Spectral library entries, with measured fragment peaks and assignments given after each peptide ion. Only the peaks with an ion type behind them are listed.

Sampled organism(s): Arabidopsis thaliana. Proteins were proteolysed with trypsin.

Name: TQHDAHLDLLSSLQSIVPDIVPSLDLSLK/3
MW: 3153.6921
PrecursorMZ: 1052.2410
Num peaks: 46
201.122 20 int(LS)
213.085 28 b2-17
311.169 24 int(SLQ-18)
326.169 47 int(PDI)
329.180 23 int(SLQ)
397.243 18 int(SIVP)
413.201 23 int(PSLD)
425.237 50 int(IVPD)
459.705 17 b8^2
516.246 51 b9^2
572.790 52 b10^2
607.299 24 b11-18^2
613.317 20 int(PSLDLS)
616.305 44 b11^2
648.869 52 y12^2
650.815 125 b12-18^2
659.817 48 b12^2
690.288 16 b6
698.408 37 y13^2
707.357 120 b13-18^2
716.363 74 b13^2
771.383 25 b14-18^2
780.391 216 b14^2
803.383 34 b7
814.901 470 b15-18^2
823.905 326 b15^2
871.443 291 b16-18^2
872.507 291 y8
880.449 124 b16^2
920.974 20 b17-18^2
921.479 39 b17-17^2
929.982 236 b17^2
971.573 59 y9
1031.487 51 b9
1084.650 32 y10
1144.563 120 b10
1199.669 19 y11
1213.600 16 b11-18
1231.604 41 b11
1296.735 999 y12
1395.806 213 y13
1431.717 39 b13
1508.874 29 y14
1559.769 20 b14
1595.925 51 y15
1858.961 89 b17
How sure: 0.99

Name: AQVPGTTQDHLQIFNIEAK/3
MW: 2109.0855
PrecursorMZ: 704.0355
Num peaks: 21
147.113 27 y1
155.081 14 int(PG)
183.076 156 b2-17
200.103 585 b2
200.139 292 y2-18
218.151 75 y2
299.170 84 b3
329.182 49 y3-18
347.192 46 y3
460.278 28 y4
574.318 16 y5
600.261 40 int(PGTTQD)
604.648 202 y16^3
721.386 47 y6
857.935 105 y15^2
897.460 109 y16-18^2
906.464 999 y16^2
956.001 125 y17^2
962.526 49 y8
1212.666 26 y10
1327.710 21 y11
How sure: 0.99

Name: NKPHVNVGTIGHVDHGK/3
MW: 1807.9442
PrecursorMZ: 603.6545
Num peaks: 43
186.124 33 y2-18
195.087 45 int(GH)
204.134 74 y2
225.133 43 b2-18
226.118 214 b2-17
235.119 330 int(PH)
237.135 33 int(HV)
243.145 67 b2
334.184 55 int(PHV)
341.192 212 y3
345.686 56 b6^2
346.674 44 y6^2
375.187 60 y7^2
448.228 67 int(PHVN)
456.218 77 y4
465.250 49 b9-18^2
474.258 43 b9^2
490.590 48 y14^3
510.765 38 y10^2
522.942 337 y15^3
547.299 89 int(PHVNV)
555.286 70 y5
559.303 42 b11^2
565.639 39 y16^3
576.324 39 b5
597.647 191 prec-18^3
666.851 120 y13^2
692.350 73 y6
726.379 53 b14-17^2
731.356 44 y7-18
735.384 239 y14^2
749.367 264 y7
774.903 217 y15-18^2
783.908 999 y15^2
828.450 32 b8-18
862.450 101 y8
947.507 73 b9
963.496 57 y9
1002.506 38 y10-18
1020.524 237 y10
1119.593 42 y11
1233.627 135 y12
1332.693 133 y13
How sure: 0.99

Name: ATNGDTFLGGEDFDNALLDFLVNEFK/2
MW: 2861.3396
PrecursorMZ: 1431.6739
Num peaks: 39
147.113 18 y1
172.071 24 int(NG)
214.118 19 int(VN)
216.098 23 int(TN)
244.093 33 int(NE)
287.100 44 int(NGD)
294.181 185 y2
343.158 55 int(VNE)
344.155 44 b4
388.145 127 int(TNGD)
405.211 54 y3-18
423.223 34 y3
459.183 121 b5
520.241 116 y4-17
537.266 675 y4
542.215 77 b6-18
543.204 45 b6-17
560.230 141 b6
636.334 427 y5
679.306 59 a7
689.285 221 b7-18
690.276 91 b7-17
707.297 168 b7
749.422 438 y6
802.367 296 b8-18
820.375 218 b8
859.391 57 b9-18
896.486 562 y7
1011.512 640 y8
1124.599 613 y9
1178.500 45 b12
1237.688 387 y10
1308.715 177 y11
1537.786 383 y13
1625.663 208 b16
1684.864 383 y14
1799.871 561 y15
1928.908 152 y16
2156.048 999 y19
How sure: 0.99